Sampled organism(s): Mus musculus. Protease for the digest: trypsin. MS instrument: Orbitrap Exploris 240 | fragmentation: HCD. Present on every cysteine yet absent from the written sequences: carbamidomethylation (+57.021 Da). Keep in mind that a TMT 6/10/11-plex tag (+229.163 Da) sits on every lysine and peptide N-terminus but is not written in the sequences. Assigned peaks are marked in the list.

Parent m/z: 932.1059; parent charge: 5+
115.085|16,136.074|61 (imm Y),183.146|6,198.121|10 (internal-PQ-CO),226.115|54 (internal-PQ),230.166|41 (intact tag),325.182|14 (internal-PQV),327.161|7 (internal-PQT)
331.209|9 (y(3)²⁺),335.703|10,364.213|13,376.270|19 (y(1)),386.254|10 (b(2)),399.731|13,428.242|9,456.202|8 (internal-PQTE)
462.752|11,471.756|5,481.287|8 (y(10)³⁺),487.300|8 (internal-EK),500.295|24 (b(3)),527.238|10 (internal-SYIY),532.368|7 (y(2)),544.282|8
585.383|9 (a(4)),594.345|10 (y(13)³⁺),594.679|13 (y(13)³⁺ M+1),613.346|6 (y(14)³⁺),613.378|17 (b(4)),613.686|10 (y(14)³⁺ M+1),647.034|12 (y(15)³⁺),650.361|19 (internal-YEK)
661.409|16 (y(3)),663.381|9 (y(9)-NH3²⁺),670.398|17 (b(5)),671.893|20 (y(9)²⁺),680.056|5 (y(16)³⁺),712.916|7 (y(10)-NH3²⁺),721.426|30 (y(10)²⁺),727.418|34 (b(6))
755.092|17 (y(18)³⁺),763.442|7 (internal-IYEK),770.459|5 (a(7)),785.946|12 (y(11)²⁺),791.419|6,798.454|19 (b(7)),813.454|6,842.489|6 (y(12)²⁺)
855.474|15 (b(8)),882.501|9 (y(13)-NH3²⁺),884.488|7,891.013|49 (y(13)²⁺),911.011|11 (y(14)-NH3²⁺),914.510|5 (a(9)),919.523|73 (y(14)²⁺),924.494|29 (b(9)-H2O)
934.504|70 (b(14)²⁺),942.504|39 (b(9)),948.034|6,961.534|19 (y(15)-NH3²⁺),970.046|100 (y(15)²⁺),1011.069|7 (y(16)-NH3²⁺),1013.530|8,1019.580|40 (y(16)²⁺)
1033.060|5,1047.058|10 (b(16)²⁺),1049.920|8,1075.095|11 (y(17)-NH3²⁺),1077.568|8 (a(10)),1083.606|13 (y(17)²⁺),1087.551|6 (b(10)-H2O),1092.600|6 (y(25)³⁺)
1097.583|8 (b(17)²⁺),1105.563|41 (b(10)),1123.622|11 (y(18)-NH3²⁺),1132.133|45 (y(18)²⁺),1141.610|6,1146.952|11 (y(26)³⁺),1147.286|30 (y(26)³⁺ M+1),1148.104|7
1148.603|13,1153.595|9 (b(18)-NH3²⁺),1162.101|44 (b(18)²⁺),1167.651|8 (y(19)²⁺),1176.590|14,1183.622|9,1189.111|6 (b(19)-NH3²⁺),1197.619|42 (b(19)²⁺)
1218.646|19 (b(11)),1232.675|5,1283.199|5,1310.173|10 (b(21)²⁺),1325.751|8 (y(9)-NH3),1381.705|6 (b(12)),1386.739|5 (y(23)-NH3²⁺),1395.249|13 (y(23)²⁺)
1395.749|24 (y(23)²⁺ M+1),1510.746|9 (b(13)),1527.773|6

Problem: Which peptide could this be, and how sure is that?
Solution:
#1 GVNIGGAGSYIYEKPQTEAPQVTGPIEVPVVRTEERK (confidence 99%)

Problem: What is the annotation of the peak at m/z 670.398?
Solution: Assignment for m/z 670.398: b(5), i.e. the first 5 residues (GVNIG), charge 1+.